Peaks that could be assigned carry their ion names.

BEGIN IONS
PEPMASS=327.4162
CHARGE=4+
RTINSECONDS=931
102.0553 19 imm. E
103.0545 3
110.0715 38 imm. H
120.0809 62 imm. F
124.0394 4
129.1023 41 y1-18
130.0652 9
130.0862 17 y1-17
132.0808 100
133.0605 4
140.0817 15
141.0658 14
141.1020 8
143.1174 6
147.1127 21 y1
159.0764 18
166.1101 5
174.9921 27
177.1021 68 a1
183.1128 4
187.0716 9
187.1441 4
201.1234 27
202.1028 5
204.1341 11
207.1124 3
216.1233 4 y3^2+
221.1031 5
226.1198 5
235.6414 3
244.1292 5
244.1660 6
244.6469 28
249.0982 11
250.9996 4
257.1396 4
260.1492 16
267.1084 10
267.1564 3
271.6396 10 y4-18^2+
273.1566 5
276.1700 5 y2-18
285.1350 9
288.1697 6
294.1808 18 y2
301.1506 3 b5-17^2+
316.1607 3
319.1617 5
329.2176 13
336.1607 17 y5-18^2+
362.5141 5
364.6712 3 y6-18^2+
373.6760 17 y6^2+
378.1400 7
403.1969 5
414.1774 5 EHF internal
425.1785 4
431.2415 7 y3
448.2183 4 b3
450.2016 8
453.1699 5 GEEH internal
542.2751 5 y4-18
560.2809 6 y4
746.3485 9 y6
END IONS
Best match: (cam)-FKDLGEEHFK
Match confidence: 65%
Not ruled out: something else (35%)

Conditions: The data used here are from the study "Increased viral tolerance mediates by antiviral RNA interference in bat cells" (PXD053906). The sample was obtained from Pteropus alecto. PaKi cells infected with SINV-GFP (MOI 0.5, 24 h); lysates immunoprecipitated with J2 anti-dsRNA or IgG on Protein A/G beads, eluted in SDS buffer; nanoLC-MS/MS on Easy-nLC 1000 with Q Exactive; label-free intensity quantification. Sample details: strain: PaKi (bat kidney cell line); material: cell lysate immunoprecipitate; treatment: Sindbis virus (SINV-GFP) infection; dose: MOI 0.5; time: 24 h post infection; extract: J2 anti-dsRNA antibody pull-down. Proteins were cut into peptides with trypsin. Run on Q Exactive HF, fragmented with HCD.